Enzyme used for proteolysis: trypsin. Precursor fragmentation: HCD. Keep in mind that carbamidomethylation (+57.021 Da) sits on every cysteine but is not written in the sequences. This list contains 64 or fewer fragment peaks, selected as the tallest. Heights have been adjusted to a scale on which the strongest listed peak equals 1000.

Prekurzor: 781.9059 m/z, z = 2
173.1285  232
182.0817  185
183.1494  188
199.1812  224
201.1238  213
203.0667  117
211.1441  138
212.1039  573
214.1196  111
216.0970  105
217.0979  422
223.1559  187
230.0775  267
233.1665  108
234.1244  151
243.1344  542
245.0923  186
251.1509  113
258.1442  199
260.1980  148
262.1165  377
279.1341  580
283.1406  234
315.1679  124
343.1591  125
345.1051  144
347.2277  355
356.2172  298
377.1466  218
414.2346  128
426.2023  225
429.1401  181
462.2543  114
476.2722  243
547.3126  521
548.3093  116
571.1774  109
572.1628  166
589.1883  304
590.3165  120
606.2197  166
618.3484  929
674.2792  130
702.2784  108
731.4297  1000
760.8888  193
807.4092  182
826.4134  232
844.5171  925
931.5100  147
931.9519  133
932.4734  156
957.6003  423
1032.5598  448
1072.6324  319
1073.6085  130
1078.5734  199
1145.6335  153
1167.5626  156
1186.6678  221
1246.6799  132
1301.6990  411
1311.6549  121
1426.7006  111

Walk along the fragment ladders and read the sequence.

The precursor is at m/z 781.9059, its charge is 2+, and its neutral mass is 1561.797 Da.

In the y series, reading runs from the C-terminus and begins at water plus a proton (19.018):
y2 260.1980: +241.1802 = maybe K + L/I; order not shown
y3 347.2277: +87.0297 = S
y4 476.2722: +129.0445 = E
y5 547.3126: +71.0404 = A
y6 618.3484: +71.0358 = A
y7 731.4297: +113.0813 = L/I
y8 844.5171: +113.0874 = L/I
y9 957.6003: +113.0832 = L/I
y10 1072.6324: +115.0321 = D
y11 1186.6678: +114.0354 = N
y12 1301.6990: +115.0312 = D
MH+ minus the last y ion: 261.11 = maybe F + N; order not shown

b series from the N-terminal end, starting value H+ (1.007):
b2 262.1165: +261.1092 = maybe F + N; order not shown
b3 377.1466: +115.0301 = D
b5 606.2197: +229.0731 = maybe D + N; order not shown

These steps get as far as <261.1092>DNDLLLAAES<241.1802>, leaving the gaps open. Each L may be isoleucine.

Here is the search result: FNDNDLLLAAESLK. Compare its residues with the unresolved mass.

FN weighs 261.111, for the gap of 261.1092.
LK weighs 241.179, for the gap of 241.1802.
Whole peptide: calculated 1561.799 Da, measured 1561.797.

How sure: 0.99
Assignments: 173.13 int(SL-CO), 201.12 int(SL), 230.08 int(ND), 234.12 a2, 245.09 b2-NH3, 260.20 y2, 262.12 b2, 345.11 int(DND), 347.23 y3, 377.15 b3, 476.27 y4, 547.31 y5, 589.19 b5-NH3, 606.22 b5, 618.35 y6, 702.28 b6-NH3, 731.43 y7, 844.52 y8, 957.60 y9, 1072.63 y10, 1186.67 y11, 1301.70 y12
Likely co-fragmented peptide: GASTTLTELVQSIDK, 2+, precursor 781.92. Ions: 216.10 b3, 462.25 y4, 590.32 y5, 931.51 y8, 1032.56 y9